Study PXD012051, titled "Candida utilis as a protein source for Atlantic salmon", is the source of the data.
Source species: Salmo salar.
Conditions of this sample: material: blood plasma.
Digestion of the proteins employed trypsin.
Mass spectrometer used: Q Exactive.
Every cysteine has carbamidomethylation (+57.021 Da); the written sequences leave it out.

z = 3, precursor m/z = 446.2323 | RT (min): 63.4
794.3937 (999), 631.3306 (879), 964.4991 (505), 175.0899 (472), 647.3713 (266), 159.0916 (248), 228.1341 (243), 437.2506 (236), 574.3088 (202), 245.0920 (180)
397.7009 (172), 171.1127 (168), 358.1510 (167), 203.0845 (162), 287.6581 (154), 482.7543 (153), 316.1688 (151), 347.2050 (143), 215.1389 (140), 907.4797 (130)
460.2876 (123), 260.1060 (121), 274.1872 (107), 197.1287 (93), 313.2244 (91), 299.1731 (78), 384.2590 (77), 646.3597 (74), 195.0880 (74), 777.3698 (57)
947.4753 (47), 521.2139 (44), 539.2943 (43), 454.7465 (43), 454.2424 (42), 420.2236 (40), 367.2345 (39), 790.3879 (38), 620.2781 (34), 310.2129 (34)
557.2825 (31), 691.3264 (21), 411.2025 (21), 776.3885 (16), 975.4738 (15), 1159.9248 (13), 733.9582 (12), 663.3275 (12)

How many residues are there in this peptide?
Number of residues: 12.

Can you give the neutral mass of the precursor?
Applying (m/z − 1.00728) × 3 yields 1335.675 Da.

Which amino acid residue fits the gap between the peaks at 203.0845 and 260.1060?
Spacing 57.0215 -> glycine (G), residue mass 57.0215.

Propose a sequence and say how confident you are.
MAGLGLYGHYVR [near certain, 99%]

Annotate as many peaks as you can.
y6 at 794.3937; y5 at 631.3306; y8 at 964.4991; a2 at 175.0899; internal GLG at 228.1341; y3 at 437.2506; y4 at 574.3088; y6++ at 397.7009; internal GL at 171.1127; internal YGH at 358.1510; b2 at 203.0845; y4++ at 287.6581; y8++ at 482.7543; y5++ at 316.1688; y7 at 907.4797; b3 at 260.1060; y2 at 274.1872; internal AGLG at 299.1731; internal GH at 195.0880; y6-NH3 at 777.3698; y8-NH3 at 947.4753; internal YGHY at 521.2139; y9++ at 539.2943; y7++ 13C at 454.7465; y7++ at 454.2424; y3-NH3 at 420.2236; y4-NH3 at 557.2825

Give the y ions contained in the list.
y2, y3, y4, y5, y6, y7, y8 and y9.

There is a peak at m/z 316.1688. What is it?
m/z 316.1688 = y5++; the last 5 residues (GHYVR), charge 2+.

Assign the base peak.
What appears at m/z 794.3937 is y6, namely the last 6 residues (YGHYVR), charge 1+.

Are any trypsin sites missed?
No site was missed.